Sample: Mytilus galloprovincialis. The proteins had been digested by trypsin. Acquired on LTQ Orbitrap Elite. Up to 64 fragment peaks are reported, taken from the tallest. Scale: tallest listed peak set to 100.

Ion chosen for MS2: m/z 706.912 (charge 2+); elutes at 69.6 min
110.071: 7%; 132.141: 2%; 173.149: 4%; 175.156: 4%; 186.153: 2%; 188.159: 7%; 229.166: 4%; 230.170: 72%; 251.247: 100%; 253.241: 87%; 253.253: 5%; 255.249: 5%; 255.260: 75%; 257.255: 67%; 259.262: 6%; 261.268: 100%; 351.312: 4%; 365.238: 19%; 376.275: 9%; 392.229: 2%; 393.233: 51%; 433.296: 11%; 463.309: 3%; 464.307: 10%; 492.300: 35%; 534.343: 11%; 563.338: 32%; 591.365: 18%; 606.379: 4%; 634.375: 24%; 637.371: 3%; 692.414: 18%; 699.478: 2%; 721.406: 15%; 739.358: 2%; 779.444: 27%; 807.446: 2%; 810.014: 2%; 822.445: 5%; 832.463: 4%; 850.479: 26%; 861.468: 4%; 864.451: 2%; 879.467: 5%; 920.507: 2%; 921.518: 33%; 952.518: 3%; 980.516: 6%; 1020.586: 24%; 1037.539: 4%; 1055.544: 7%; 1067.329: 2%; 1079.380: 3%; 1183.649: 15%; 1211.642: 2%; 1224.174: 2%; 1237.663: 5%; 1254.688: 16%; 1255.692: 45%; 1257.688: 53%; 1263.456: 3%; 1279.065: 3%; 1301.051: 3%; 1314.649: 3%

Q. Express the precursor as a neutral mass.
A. 1411.809 Da, where the mass equals 2 times (m/z − 1.00728).

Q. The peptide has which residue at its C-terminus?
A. Lysine, K.

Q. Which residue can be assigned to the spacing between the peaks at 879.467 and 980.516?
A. The observed gap, 101.049, agrees with the residue mass of threonine (T), 101.048.

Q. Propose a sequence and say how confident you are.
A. [+229.1629]-YVAASTGTGK[+229.1629]
Certainty: 0.99

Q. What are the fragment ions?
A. y1 +K[+229.1629] at 376.275, y2 +G at 433.296, y3 +T at 534.343, y4 +G at 591.365, y5 +T at 692.414, y6 +S at 779.444, y7 +A at 850.479, y8 +A at 921.518, y9 +V at 1020.586, b1 +[+229.1629]-Y at 393.233, b2 +V at 492.300, b3 +A at 563.338, b4 +A at 634.375, b5 +S at 721.406, b7 +TG at 879.467, b8 +T at 980.516, b9 +G at 1037.539, y7-H2O at 832.463, b7-H2O at 861.468, a1 at 365.238, a2 at 464.307, a4 at 606.379, tag ion at 230.170